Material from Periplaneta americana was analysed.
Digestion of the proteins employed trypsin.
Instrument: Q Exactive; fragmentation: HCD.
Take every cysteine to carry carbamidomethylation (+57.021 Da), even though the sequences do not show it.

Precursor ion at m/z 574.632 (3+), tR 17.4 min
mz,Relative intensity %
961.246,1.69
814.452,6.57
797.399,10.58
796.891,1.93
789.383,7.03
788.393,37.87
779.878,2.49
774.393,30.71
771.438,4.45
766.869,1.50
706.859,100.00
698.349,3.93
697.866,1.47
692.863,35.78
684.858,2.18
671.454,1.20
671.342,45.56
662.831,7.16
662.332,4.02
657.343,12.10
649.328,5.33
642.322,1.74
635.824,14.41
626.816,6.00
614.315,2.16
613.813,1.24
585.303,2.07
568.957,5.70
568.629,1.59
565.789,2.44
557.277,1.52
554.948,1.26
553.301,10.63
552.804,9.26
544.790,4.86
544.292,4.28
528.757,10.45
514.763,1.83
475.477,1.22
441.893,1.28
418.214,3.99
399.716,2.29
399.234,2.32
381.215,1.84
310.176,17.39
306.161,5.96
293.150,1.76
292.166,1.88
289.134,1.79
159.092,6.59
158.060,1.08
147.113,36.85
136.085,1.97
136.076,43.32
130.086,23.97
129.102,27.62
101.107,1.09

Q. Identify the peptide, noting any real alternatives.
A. RLENEREELTAAYK [almost certain, 99%]

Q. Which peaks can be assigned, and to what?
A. 706.859 b12++ | 671.342 b11++ | 136.076 Imm-Y | 788.393 b13++ | 147.113 y1 | 774.393 y13-H2O++ | 129.102 y1-H2O | 130.086 y1-NH3 | 310.176 y2 | 635.824 b10++ | 553.301 y5 | 528.757 b8++ | 662.831 b11-NH3++ | 626.816 b10-H2O++ | 568.957 parent-NH3+++ | 662.332 y11++ | 698.349 b12-NH3++ | 779.878 b13-NH3++ | 399.234 b3 | 399.716 b6++ | 585.303 b9++ | 292.166 y2-H2O | 381.215 y3 | 293.150 y2-NH3 | 642.322 b5 | 568.629 parent-H2O+++ | 697.866 b12-H2O++ | 441.893 y11+++ | 101.107 Imm-K